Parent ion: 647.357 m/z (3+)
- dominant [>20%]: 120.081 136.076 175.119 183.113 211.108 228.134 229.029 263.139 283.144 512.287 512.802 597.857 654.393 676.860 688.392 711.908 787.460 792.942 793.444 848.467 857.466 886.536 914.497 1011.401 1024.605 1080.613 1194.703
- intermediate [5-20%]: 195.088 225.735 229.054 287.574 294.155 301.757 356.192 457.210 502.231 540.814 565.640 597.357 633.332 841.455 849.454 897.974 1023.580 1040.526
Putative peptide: LNQYDLLGHVVGTEIIR, probability 0.99
Mods: none | Chemical formula: C87H142N24O26 | Calculated monoisotopic mass: 1939.0527 Da | Matched intensity: 50% | Cleavages seen: 9 of 16 | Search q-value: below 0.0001 | From protein: Gamma-aminobutyric acid receptor subunit alpha-3 (GABRA3, P34903) | Precursor neutral mass: 1939.049 Da | Residues whose order the peaks leave open: L1-N2, Y4-L6, G12-I16
Ions assigned:
136.076 Y immonium
175.119 y1
195.088 GH internal
211.108 b2-NH3
228.134 b2
294.155 GHV internal
356.192 b3
502.231 b4-NH3
540.814 y10++
597.357 y11++
597.857 y11++ M+1
688.392 y6
787.460 y7
792.942 y14++
793.444 y14++ M+1
848.467 y15-NH3++
886.536 y8
1023.580 y9
1080.613 y10

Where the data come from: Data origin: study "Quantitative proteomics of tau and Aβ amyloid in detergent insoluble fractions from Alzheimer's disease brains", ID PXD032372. The sample is from Homo sapiens. Sample conditions: material: frontal cortex; clinical group: Alzheimer's disease. The digest was prepared with trypsin. Fragmentation: HCD; instrument: Orbitrap Eclipse.